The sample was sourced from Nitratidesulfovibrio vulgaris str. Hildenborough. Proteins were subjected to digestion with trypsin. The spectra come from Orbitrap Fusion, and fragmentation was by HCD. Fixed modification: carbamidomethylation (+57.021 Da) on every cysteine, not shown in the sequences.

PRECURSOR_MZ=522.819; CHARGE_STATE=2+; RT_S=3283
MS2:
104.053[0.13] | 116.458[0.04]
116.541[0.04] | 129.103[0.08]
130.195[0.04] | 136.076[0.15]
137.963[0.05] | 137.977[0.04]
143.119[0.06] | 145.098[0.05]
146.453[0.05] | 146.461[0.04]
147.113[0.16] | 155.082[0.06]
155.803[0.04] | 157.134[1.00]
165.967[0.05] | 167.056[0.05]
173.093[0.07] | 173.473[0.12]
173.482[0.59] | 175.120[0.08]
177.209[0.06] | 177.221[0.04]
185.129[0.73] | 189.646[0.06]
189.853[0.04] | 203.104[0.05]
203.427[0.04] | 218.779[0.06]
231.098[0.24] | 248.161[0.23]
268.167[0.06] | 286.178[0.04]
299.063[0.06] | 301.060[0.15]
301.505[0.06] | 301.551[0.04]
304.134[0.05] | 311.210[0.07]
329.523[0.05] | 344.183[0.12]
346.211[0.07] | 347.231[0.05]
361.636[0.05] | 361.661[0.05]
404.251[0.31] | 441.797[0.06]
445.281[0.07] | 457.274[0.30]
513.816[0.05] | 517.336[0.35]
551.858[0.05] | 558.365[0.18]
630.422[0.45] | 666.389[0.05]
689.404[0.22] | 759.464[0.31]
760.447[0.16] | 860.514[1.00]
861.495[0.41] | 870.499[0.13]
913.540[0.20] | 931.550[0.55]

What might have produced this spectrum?
IATELLGVTK, firm, 99%

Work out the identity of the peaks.
129.103 is y1-H2O, 145.098 is int AT-CO, 147.113 is y1, 155.082 is int AT-H2O, 157.134 is a2, 173.093 is int AT, 185.129 is b2, 203.104 is int TE-CO, 231.098 is int TE, 248.161 is y2, 268.167 is b3-H2O, 286.178 is b3, 344.183 is int TEL, 347.231 is y3, 404.251 is y4, 457.274 is y9-H2O++, 513.816 is precursor-H2O++, 517.336 is y5, 630.422 is y6, 759.464 is y7, 860.514 is y8, 913.540 is y9-H2O, 931.550 is y9
Probably mixed in: ALTAMLVQAK/2 at m/z 523.31, with 346.211 is y3, 445.281 is y4, 558.365 is y5, 689.404 is y6, 760.447 is y7, 861.495 is y8